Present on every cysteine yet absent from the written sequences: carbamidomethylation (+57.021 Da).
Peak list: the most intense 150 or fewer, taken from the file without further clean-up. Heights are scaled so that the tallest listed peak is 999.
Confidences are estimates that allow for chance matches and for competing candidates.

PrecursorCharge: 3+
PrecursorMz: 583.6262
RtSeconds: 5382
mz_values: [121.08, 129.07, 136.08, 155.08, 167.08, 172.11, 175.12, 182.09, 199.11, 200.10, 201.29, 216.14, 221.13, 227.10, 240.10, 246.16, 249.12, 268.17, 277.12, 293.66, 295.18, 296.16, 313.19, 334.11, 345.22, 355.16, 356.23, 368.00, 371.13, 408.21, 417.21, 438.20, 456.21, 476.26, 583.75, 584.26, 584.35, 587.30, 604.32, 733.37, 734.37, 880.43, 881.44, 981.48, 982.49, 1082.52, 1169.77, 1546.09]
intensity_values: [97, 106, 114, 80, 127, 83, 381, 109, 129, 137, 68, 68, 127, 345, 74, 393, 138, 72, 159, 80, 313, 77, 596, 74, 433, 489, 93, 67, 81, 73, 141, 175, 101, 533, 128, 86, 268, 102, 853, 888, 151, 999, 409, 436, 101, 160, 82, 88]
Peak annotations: 175.12: y1 +R; 246.16: y2 +A; 345.22: y3 +V; 476.26: y4 +M; 604.32: y5 +Q; 733.37: y6 +E; 880.43: y7 +F; 981.48: y8 +T; 1082.52: y9 +T; 200.10: b2 +QA; 313.19: b3 +I; 587.30: y5-NH3; 182.09: b2-H2O; 295.18: b3-H2O; 296.16: b3-NH3; 172.11: a2; 199.11: int PE-CO; 221.13: int TF-CO; 227.10: int PE; 249.12: int TF; 277.12: int FE; 355.16: int PEQ; 456.21: int PEQT; 734.37: y6 isotope; 881.44: y7 isotope; 982.49: y8 isotope
Potential peptides: {"QAIPEQTTFEQMVAR": "99%"}
Modified residues: none
Elemental formula: C75H121N21O25S
Theoretical neutral mass: 1747.8563 Da
Bond coverage: 11 of 14
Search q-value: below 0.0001
Stretches of unproven order: Q1-A2, P4-Q6

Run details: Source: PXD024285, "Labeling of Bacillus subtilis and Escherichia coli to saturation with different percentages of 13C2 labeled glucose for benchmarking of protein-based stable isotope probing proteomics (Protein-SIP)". Organisms in this study: Escherichia coli and Bacillus subtilis subsp. subtilis 6051-HGW. Conditions of this sample: strain: K12; material: cells; medium: M9 minimal medium with glucose; treatment: glucose-2-13C labeling; dose: 0% 13C2 glucose (natural abundance). Enzyme used for proteolysis: trypsin. Fragmentation by HCD; spectra measured on Q Exactive Plus.